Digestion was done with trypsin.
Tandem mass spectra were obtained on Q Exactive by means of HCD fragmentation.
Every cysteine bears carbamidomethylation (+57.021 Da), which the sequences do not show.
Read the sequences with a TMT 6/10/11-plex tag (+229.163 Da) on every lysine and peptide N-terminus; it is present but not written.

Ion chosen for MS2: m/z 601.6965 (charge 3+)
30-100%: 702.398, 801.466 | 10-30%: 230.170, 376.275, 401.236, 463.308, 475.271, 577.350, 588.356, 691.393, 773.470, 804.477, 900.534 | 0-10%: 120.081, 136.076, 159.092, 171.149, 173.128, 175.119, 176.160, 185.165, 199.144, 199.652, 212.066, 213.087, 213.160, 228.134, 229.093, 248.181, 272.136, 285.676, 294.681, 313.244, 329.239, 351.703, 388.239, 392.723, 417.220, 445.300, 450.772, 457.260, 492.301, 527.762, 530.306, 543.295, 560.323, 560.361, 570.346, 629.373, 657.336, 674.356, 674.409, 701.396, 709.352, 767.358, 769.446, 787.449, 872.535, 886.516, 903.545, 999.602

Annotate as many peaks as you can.
mz,ion
171.149,internal VV-CO
185.165,internal VL-CO
199.144,internal VV
213.160,internal VL
228.134,internal LN
229.093,internal NN
230.170,tag ion
376.275,y1
388.239,b2
445.300,y2-H2O
457.260,b3-H2O
463.308,y2
475.271,b3
560.323,y3-NH3
560.361,a4
570.346,b4-H2O
577.350,y3
588.356,b4
691.393,y4
702.398,b5
773.470,a6
787.449,y5-NH3
801.466,b6
804.477,y5
872.535,a7
886.516,y6-NH3
900.534,b7
903.545,y6
999.602,b8

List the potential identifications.
* GTSLNVVVLNNSK: 99%

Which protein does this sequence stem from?
Fucose-1-phosphate guanylyltransferase (FPGT, O14772), residues 356 to 368.

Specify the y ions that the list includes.
y1, y2, y3, y4, y5 and y6.